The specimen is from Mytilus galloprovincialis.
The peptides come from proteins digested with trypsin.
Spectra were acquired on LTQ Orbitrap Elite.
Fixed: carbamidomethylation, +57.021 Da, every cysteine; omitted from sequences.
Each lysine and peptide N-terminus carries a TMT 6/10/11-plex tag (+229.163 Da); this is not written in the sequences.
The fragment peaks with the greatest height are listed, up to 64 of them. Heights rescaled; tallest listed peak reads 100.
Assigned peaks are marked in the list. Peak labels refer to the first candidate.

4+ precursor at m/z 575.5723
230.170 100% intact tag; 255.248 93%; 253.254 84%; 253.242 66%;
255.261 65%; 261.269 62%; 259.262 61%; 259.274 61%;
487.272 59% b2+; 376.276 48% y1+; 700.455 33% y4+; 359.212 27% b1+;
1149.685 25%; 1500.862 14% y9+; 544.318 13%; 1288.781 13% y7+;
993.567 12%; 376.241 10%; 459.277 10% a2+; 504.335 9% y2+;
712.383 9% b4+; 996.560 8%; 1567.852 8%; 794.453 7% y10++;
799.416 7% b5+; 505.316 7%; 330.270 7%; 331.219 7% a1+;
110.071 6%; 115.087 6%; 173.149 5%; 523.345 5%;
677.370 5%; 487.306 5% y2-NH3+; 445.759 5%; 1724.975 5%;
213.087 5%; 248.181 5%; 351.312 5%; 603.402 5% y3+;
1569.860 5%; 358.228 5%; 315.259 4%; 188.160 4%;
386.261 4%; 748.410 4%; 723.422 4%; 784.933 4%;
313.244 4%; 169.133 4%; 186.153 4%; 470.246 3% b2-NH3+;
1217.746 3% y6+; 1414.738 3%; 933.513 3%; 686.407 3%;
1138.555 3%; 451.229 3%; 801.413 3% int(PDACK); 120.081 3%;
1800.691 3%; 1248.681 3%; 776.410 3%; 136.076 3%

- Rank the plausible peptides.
  EQPQSPDACKPVQK, probability 99%

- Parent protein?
  Vitellogenin (MGAL_10B083961, A0A8B6F3S5), residues 2450 to 2463.

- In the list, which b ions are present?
  b1, b2, b4 and b5.

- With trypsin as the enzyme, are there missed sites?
  Zero.